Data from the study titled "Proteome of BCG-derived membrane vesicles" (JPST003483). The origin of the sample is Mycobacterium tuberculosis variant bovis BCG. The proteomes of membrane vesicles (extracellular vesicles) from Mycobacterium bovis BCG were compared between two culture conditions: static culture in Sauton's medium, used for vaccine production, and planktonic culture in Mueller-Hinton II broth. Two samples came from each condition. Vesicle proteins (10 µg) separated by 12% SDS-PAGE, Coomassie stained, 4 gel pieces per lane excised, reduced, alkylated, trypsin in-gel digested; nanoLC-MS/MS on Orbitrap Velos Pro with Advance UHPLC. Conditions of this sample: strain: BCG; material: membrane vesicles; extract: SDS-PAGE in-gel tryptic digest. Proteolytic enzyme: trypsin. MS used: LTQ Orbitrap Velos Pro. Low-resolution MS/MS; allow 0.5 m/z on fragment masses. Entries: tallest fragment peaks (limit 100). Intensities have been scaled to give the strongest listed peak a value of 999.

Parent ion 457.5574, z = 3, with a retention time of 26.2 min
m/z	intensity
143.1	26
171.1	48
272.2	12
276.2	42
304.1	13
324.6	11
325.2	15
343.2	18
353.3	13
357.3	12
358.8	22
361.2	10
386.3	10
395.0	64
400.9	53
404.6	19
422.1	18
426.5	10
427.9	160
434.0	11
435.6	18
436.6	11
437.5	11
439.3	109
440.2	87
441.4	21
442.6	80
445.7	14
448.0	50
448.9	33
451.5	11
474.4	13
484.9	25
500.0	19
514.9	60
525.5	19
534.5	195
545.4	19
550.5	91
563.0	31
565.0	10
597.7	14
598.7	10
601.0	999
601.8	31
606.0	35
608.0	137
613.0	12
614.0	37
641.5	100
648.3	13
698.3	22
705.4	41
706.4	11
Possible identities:
#1 AVTADAHC[+57.0215]ALWR 99%
PTMs: carbamidomethylation on C8
Monoisotopic mass: 1369.6561 Da
Precursor mass error: -4.2 ppm
Explained intensity: 52%
Protein's organism: Mycobacterium tuberculosis
Observed mass: 1369.650 Da
Order not fixed by the main ion series: A1-V2, D5-H7, C8-R12
Ions assigned:
705.4 → y5
514.9 → y8++
550.5 → y9++
601.0 → y10++
171.1 → b2
641.5 → y11-H2O++
427.9 → y11-H2O+++
143.1 → a2
706.4 → y5 iso1